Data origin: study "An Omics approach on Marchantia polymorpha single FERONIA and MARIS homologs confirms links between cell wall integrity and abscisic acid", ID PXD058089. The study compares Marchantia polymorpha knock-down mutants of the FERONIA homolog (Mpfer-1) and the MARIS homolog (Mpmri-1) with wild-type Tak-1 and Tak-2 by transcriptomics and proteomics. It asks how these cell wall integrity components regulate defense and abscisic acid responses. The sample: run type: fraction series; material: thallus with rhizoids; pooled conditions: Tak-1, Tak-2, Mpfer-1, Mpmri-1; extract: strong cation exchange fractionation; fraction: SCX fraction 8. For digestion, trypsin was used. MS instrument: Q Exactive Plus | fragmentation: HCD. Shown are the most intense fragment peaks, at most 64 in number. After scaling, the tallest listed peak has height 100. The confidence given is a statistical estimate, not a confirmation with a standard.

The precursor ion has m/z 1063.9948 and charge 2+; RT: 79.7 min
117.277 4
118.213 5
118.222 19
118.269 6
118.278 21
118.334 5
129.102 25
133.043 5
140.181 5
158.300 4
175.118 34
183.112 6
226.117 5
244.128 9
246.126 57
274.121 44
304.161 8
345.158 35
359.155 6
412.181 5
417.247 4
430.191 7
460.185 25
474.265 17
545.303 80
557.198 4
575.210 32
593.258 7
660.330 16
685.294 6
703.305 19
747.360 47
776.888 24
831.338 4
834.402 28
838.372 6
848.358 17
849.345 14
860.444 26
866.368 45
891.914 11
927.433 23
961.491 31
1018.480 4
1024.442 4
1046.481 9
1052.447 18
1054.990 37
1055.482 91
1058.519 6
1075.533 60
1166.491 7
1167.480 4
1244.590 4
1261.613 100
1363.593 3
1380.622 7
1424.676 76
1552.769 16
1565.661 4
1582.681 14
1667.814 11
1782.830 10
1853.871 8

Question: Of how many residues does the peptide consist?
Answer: It contains 18 residues.

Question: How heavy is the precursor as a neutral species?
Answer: 2125.975 Da, obtained as 2 × (m/z − 1.00728).

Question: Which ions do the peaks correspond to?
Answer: y1 +R at 175.118; y2 +E at 304.161; y3 +L at 417.247; y4 +G at 474.265; y5 +A at 545.303; y6 +D at 660.330; y7 +S at 747.360; y8 +L at 860.444; y9 +T at 961.491; y10 +N at 1075.533; y11 +W at 1261.613; y12 +Y at 1424.676; y13 +K at 1552.769; y13++ at 776.888; y14++ +D at 834.402; y15 +D at 1782.830; y15++ at 891.914; y16 +A at 1853.871; y16++ at 927.433; b2 +C[Carbamidomethyl]L at 274.121; b3 +A at 345.158; b4 +D at 460.185; b5 +D at 575.210; b6 +K at 703.305; b7 +Y at 866.368; b8 +W at 1052.447; b9 +N at 1166.491; b11 +TL at 1380.622; b13 +SD at 1582.681; y11-NH3 at 1244.590; b5-H2O at 557.198; b6-H2O at 685.294; b7-H2O at 848.358; b7-NH3 at 849.345; b11-NH3 at 1363.593; b13-NH3 at 1565.661; a1 at 133.043; a2 at 246.126; a7 at 838.372; p-H2O++ at 1054.990; p-NH3++ at 1055.482; internal-DK at 244.128; internal-DDK at 359.155; internal-ADDK at 430.191

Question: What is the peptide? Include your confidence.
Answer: C[Carbamidomethyl]LADDKYWNTLSDAGLER
Assignment confidence: 99%
Competing matches: none

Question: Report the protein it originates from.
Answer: Sucrose synthase (MARPO_0122s0057, A0A2R6W9W3), residues 727 to 744.